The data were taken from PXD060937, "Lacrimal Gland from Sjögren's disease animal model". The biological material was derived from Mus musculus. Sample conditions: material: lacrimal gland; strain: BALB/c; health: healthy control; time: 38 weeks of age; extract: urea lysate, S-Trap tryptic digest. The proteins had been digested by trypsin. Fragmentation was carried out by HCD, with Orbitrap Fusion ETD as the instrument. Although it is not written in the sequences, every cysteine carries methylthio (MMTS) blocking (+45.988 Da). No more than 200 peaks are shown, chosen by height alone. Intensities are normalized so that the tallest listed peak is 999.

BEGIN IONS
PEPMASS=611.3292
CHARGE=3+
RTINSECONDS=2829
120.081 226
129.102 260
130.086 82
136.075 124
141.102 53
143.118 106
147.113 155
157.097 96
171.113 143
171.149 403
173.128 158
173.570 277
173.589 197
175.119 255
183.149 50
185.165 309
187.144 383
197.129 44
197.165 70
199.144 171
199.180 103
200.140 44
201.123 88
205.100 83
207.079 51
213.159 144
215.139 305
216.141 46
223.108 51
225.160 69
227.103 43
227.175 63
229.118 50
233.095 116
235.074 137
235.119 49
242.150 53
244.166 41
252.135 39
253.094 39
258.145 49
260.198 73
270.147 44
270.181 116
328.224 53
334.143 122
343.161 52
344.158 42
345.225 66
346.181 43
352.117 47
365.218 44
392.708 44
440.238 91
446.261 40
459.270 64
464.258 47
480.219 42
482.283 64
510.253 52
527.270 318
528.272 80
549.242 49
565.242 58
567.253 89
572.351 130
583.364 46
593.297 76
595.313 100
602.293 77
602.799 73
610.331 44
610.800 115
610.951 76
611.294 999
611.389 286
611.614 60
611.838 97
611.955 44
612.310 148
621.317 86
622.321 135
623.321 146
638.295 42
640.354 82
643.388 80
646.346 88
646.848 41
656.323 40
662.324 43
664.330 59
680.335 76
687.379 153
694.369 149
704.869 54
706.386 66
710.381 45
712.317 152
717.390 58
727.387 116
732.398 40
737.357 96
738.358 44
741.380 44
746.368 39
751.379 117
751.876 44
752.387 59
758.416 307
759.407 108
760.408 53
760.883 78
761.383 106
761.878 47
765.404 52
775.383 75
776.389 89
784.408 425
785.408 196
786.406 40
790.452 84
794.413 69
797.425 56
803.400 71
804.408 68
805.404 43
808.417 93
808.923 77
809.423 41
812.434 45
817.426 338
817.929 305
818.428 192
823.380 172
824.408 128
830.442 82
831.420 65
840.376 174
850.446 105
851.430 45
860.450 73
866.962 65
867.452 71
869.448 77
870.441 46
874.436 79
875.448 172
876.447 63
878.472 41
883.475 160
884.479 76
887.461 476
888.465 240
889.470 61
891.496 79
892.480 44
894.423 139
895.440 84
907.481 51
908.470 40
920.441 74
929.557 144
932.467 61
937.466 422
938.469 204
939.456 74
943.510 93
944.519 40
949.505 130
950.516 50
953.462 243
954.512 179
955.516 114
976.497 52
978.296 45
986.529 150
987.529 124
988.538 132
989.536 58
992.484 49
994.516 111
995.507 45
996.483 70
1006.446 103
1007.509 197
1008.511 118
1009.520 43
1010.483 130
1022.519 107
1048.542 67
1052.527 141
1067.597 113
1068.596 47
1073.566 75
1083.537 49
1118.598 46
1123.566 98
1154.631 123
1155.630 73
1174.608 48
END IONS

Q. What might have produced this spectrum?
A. VVLGGDHSLAVGSISGHAR
Chance of being right: 99%

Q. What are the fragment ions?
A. 784.408 y8, 171.149 a2, 817.426 y17++, 527.270 y5, 817.929 y17++ 13C, 175.119 y1, 785.408 y8 13C, 818.428 y17++ 13C2, 954.512 y10, 199.144 b2, 883.475 y9, 623.321 y6-NH3, 949.505 b10, 1154.631 y12, 270.181 int. VLG, 727.387 y7, 955.516 y10 13C, 1067.597 y11, 761.383 y16++ 13C, 808.417 y17-H2O++, 440.238 y4, 646.346 y13++, 640.354 y6, 528.272 y5 13C, 760.883 y16++, 808.923 y17-H2O++ 13C, 884.479 y9 13C, 1155.630 y12 13C, 866.962 y18++, 343.161 int. LGGD, 950.516 b10 13C, 258.145 int. GSI, 761.878 y16++ 13C2, 1068.596 y11 13C, 392.708 y8++, 809.423 y17-H2O++ 13C2, 646.848 y13++ 13C, 878.472 b9, 786.406 y8 13C2